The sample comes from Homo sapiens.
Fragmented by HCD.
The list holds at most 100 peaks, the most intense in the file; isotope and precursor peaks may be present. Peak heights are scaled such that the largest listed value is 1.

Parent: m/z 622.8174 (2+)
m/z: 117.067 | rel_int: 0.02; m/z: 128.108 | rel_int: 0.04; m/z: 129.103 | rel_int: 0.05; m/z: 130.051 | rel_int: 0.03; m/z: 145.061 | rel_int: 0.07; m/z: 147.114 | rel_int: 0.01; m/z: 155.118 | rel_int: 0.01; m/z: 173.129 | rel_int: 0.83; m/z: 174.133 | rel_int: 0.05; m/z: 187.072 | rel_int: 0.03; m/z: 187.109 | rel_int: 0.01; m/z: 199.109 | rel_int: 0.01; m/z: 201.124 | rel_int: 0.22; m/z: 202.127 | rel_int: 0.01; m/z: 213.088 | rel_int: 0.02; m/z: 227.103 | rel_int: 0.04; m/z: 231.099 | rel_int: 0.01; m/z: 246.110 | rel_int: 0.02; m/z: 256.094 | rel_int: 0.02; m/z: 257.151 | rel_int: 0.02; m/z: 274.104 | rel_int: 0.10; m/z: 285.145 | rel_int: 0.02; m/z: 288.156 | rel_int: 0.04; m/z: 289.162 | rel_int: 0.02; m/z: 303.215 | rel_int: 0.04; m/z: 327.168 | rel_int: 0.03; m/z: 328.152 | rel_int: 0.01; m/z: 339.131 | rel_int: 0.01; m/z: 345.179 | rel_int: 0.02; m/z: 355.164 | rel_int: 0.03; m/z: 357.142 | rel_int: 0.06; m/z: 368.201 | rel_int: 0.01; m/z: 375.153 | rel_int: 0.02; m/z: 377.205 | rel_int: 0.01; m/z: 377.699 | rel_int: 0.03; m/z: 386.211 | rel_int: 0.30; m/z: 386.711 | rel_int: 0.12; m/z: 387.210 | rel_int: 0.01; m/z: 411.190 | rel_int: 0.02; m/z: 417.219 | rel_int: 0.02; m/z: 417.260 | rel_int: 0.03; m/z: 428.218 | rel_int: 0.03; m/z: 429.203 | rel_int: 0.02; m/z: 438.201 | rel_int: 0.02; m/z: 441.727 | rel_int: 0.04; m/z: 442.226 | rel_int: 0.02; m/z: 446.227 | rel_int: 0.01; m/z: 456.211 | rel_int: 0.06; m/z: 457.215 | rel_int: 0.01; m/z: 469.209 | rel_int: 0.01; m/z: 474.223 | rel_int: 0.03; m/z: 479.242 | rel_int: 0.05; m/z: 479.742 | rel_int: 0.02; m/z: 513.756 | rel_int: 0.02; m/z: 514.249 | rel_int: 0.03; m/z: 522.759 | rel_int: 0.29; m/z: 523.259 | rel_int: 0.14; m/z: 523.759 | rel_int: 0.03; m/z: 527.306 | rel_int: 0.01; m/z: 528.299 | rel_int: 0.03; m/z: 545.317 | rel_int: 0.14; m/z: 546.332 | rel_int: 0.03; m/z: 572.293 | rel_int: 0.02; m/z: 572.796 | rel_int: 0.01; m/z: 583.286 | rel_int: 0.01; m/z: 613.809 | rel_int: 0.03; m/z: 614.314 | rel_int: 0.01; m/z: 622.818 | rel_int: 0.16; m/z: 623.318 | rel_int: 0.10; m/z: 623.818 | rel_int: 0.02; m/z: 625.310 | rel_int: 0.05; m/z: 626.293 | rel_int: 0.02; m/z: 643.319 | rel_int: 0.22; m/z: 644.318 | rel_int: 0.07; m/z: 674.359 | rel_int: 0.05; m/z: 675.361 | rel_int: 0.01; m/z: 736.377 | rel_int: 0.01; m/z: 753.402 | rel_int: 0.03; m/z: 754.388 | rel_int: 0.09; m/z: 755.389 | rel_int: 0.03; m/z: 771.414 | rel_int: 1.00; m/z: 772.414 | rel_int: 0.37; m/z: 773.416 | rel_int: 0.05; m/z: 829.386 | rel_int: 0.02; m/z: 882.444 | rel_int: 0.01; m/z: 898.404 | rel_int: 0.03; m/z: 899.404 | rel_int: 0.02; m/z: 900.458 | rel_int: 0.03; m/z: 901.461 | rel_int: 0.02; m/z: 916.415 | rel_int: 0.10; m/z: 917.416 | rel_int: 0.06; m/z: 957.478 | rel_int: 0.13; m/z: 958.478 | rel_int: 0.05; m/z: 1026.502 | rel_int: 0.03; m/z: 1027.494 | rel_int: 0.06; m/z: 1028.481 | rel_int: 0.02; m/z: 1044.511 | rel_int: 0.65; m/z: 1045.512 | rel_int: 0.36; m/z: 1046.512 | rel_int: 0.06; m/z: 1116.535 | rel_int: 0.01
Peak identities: 117.067 internal-SG-CO, 129.103 y1-H2O, 145.061 internal-SG, 147.114 y1, 173.129 a2, 174.133 a2+i, 187.072 internal-GE, 187.109 internal-VS, 199.109 internal-EP-CO, 201.124 b2, 202.127 b2+i, 227.103 internal-EP, 256.094 internal-SGE-H2O, 274.104 internal-SGE, 288.156 b3, 289.162 b3+i, 303.215 y2, 327.168 b4-H2O, 345.179 b4, 355.164 internal-PEQ, 377.205 y6-H2O^2, 377.699 y6-NH3^2, 386.211 y6^2, 386.711 y6^2+i, 387.210 y6^2+2i, 417.260 y3, 441.727 y7-H2O^2, 442.226 y7-H2O^2+i, 446.227 a5, 456.211 b5-H2O, 457.215 b5-H2O+i, 469.209 internal-PEQN, 474.223 b5, 479.242 y8^2, 479.742 y8^2+i, 513.756 y9-H2O^2, 514.249 y9-NH3^2, 522.759 y9^2, 523.259 y9^2+i, 523.759 y9^2+2i, 527.306 y4-H2O, 545.317 y4, 572.293 y10^2, 572.796 y10^2+i, 613.809 precursor-H2O^2, 614.314 precursor-H2O^2+i, 622.818 precursor^2, 623.318 precursor^2+i, 623.818 precursor^2+2i, 625.310 internal-PEQNR, 674.359 y5, 675.361 y5+i, 753.402 y6-H2O, 754.388 y6-NH3, 755.389 y6-NH3+i, 771.414 y6, 772.414 y6+i, 773.416 y6+2i, 882.444 y7-H2O, 900.458 y7, 901.461 y7+i, 957.478 y8, 958.478 y8+i, 1026.502 y9-H2O, 1027.494 y9-NH3, 1044.511 y9, 1045.512 y9+i, 1046.512 y9+2i
Putative IDs:
1. TVSGEPEQNRK (confidence 99%)
Monoisotopic mass: 1243.6157 Da | Protein match: RNA-binding protein Nova-1 (NOVA1, P51513) | Protein positions: 222-232 | Organism: Homo sapiens | Observed mass: 1243.620 Da | Residues the ladder does not order: none